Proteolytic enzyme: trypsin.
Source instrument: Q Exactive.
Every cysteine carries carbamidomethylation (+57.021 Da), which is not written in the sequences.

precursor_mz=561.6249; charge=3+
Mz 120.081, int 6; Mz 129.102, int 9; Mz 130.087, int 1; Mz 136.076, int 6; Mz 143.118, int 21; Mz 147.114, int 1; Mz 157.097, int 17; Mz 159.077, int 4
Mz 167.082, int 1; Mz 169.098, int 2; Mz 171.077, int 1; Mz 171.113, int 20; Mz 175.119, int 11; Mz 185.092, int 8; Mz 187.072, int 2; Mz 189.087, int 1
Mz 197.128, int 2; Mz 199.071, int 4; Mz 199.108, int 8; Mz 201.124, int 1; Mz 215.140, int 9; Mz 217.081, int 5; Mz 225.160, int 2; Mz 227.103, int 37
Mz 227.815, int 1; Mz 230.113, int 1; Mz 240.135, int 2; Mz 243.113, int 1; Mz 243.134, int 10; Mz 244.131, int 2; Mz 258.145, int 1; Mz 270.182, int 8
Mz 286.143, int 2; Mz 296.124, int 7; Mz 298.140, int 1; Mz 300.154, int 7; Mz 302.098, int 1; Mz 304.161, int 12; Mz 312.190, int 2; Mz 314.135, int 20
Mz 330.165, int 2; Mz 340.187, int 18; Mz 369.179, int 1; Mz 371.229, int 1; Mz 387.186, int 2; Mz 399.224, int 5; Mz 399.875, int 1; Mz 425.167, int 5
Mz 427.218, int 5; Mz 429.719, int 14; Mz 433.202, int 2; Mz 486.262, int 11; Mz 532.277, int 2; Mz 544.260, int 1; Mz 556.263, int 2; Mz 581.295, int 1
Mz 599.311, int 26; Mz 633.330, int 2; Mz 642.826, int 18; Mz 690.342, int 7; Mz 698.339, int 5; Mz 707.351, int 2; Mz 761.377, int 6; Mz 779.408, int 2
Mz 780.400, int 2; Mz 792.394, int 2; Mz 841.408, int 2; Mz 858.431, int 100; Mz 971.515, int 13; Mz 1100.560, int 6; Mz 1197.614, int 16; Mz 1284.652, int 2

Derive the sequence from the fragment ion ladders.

The precursor at m/z 561.6249 with charge 3+ has a neutral mass of 1681.853 Da.

y series read C-terminus first; origin at water plus a proton (19.018):
y1 175.119: +156.101 = R
y2 304.161: +129.042 = E
y3 433.202: +129.041 = E
y5 690.342: +257.140 = maybe E + K, or R + T; order not shown
y6 761.377: +71.035 = A
y7 858.431: +97.054 = P
y8 971.515: +113.084 = L/I
y9 1100.560: +129.045 = E
y10 1197.614: +97.054 = P
y11 1284.652: +87.038 = S
Taking the last y ion from MH+ leaves 398.21 = unidentified residues

With a proton (1.007) as the starting point, the b ladder from the N-terminus reads:
b ion 157.097: +156.090 = maybe R, or G + V; order not shown
b ion 270.182: +113.085 = L/I
b ion 399.224: +129.042 = E
b ion 486.262: +87.038 = S

What the steps support is [156.090 Da]LESPELPA[257.140 Da]EER; they leave the rest open. I and L are not distinguished.

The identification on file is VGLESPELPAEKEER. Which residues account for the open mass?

VG weighs 156.090, for the gap of 156.090.
EK weighs 257.138, for the gap of 257.140.
Peptide mass: 1681.852 Da (calculated).

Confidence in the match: 99%
Assignments: 175.119 [y1] | 304.161 [y2] | 433.202 [y3] | 690.342 [y5] | 761.377 [y6] | 858.431 [y7] | 429.719 [y7(2+)] | 971.515 [y8] | 1100.560 [y9] | 1197.614 [y10] | 599.311 [y10(2+)] | 1284.652 [y11] | 642.826 [y11(2+)] | 707.351 [y12(2+)] | 792.394 [y14(2+)] | 157.097 [b2] | 270.182 [b3] | 399.224 [b4] | 486.262 [b5] | 841.408 [y7-NH3] | 698.339 [y12-H2O(2+)] | 129.102 [a2] | 371.229 [a4] | 143.118 [internal-GL-CO] | 167.082 [internal-SP-H2O] | 169.098 [internal-PA] | 171.113 [internal-GL] | 185.092 [internal-SP] | 189.087 [internal-ES-CO] | 199.071 [internal-ES-H2O] | 199.108 [internal-PE-CO] | 215.140 [internal-LE-CO] | 217.081 [internal-ES] | 227.103 [internal-PE] | 240.135 [internal-EK-H2O] | 243.134 [internal-LE] | 258.145 [internal-EK] | 296.124 [internal-ESP-H2O] | 298.140 [internal-PAE] | 300.154 [internal-GLE] | 314.135 [internal-ESP] | 330.165 [internal-LES] | 340.187 [internal-PEL] | 369.179 [internal-EKE-H2O] | 387.186 [internal-EKE] | 427.218 [internal-LESP]